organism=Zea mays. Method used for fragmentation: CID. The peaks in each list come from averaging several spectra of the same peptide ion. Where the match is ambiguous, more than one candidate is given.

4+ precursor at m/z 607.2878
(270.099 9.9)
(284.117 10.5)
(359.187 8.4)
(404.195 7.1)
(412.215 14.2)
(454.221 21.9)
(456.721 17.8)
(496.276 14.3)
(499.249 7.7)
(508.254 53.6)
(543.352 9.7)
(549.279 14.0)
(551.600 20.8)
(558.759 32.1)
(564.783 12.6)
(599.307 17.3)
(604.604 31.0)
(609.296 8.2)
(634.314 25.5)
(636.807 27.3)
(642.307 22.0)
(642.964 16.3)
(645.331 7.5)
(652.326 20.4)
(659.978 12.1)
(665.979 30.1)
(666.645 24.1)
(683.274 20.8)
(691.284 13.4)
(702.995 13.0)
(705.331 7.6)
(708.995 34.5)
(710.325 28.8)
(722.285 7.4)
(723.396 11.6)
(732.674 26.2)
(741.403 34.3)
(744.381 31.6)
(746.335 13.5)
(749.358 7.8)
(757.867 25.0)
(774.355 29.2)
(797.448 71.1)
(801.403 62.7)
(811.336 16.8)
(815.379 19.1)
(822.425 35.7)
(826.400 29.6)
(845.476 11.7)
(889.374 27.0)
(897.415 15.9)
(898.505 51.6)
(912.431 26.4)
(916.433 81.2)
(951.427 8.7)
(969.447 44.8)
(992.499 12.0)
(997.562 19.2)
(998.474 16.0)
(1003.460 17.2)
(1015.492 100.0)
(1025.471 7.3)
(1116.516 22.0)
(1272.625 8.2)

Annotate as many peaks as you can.
549.28: y5; 815.38: y7 +HE; 912.43: y8 +P; 456.72: y8++; 969.45: y9 +G; 1116.52: y10 +F; 558.76: y10++; 1272.63: y12 +GV; 636.81: y12++; 826.40: y15++ +HEI; 604.60: y16+++ +C(cam); 642.31: y17+++ +I; 998.47: y18++ +A; 665.98: y18+++; 709.00: y19+++ +E; 732.67: y20+++ +A; 951.43: y9-H2O; 749.36: y14-NH3++; 897.42: y16-H2O++; 284.12: b3-H2O

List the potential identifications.
- ETAEAIC(cam)HEIGVFGPHEDISSK (99%)

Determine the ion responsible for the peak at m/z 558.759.
m/z 558.759 is assigned as y10++, that is, the last 10 residues (FGPHEDISSK), charge 2+.

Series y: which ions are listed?
y5, y7, y8, y9, y10, y12, y15, y16, y17, y18, y19 and y20.